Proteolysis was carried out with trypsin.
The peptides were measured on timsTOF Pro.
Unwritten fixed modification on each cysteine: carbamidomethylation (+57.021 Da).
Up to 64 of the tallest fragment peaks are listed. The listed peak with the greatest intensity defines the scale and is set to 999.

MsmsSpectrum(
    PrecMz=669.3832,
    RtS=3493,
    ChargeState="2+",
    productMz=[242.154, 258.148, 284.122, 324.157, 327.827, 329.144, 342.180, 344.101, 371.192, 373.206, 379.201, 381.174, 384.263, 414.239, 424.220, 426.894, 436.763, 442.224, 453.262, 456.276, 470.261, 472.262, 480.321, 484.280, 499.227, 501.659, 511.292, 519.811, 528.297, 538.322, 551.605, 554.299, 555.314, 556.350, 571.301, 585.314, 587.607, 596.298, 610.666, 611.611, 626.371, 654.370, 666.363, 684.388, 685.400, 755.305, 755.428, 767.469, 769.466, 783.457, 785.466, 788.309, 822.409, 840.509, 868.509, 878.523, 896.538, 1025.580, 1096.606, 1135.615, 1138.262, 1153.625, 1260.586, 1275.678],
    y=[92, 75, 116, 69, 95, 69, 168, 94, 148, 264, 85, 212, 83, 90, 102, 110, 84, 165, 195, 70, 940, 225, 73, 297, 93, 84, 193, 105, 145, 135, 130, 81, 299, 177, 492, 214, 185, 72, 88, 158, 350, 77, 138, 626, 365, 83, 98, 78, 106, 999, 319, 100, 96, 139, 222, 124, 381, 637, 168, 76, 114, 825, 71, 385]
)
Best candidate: ALGAEIVLTPPEK (confidence 99%)
Molecular formula: C61H104N14O19
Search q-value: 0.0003
Stretches of unproven order: A1-L2, P11-K13
Explained peaks: 373.206 -> y3 +PEK, 470.261 -> y4 +P, 571.301 -> y5 +T, 684.388 -> y6 +L, 783.457 -> y7 +V, 896.538 -> y8 +I, 1025.580 -> y9 +E, 1096.606 -> y10 +A, 1153.625 -> y11 +G, 242.154 -> b3 +ALG, 442.224 -> b5 +AE, 555.314 -> b6 +I, 654.370 -> b7 +V, 767.469 -> b8 +L, 868.509 -> b9 +T, 258.148 -> y2-18, 878.523 -> y8-18, 1135.615 -> y11-18, 424.220 -> b5-18, 840.509 -> a9, 371.192 -> internal LGAE